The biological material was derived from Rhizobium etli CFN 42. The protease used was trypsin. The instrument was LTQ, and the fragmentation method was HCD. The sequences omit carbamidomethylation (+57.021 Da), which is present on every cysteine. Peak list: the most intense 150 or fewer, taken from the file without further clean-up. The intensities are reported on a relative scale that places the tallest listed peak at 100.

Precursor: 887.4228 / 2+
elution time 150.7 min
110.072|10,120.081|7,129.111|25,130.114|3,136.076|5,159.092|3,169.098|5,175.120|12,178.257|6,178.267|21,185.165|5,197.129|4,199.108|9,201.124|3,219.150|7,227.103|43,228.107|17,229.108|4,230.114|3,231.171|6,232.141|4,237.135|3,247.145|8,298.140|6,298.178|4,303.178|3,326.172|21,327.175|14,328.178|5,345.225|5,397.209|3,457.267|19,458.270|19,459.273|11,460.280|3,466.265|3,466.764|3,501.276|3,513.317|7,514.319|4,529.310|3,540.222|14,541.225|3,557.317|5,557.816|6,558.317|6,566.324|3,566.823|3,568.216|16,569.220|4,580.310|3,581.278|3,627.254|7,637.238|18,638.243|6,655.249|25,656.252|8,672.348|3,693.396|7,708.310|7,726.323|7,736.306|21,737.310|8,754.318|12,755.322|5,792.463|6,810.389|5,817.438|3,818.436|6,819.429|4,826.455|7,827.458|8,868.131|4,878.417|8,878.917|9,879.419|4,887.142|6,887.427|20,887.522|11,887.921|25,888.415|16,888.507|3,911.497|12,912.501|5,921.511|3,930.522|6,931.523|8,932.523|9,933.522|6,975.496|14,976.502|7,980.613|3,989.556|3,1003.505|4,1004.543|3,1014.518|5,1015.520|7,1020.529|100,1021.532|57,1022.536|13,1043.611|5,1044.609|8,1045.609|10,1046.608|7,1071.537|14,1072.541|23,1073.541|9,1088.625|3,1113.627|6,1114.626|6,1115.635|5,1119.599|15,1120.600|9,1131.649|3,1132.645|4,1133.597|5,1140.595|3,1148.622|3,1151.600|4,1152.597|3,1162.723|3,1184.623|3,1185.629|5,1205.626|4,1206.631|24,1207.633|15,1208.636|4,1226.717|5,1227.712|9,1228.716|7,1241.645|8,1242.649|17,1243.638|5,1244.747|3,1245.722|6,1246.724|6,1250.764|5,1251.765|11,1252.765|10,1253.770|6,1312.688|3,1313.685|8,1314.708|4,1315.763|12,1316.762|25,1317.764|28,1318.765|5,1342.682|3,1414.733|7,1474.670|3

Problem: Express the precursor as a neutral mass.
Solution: M = (m/z − 1.00728) × 2 = 1772.831 Da.

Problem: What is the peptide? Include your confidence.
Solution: (-17.03)-QFGDHSVPLTQWGYR
Est. probability: 0.99
Runners-up: nothing close

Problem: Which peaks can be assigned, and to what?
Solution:
1020.53 y8
1021.53 y8+i
887.92 precursor^2+i
655.25 b6
1206.63 y10
736.31 b7-H2O
887.43 precursor^2
637.24 b6-H2O
568.22 b5
888.42 precursor^2+2i
1119.60 y9
1207.63 y10+i
540.22 a5
1022.54 y8+2i
754.32 b7
175.12 y1
110.07 imm H
878.92 precursor-H2O^2+i
1120.60 y9+i
737.31 b7-H2O+i
878.42 precursor-H2O^2
656.25 b6+i
120.08 imm F
627.25 a6
726.32 a7
638.24 b6-H2O+i
136.08 imm Y
810.39 y6
755.32 b7+i
569.22 b5+i
879.42 precursor-H2O^2+2i
1003.51 y8-NH3
1208.64 y10+2i
672.35 y11^2
541.23 a5+i
159.09 imm W

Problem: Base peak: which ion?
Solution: mz=1020.529; ion=y8; description=the last 8 residues (PLTQWGYR), charge 1+

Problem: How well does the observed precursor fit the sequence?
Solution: Calculation gives m/z 887.4208, hence an error of +2.2 ppm.

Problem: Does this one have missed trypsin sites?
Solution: None were missed.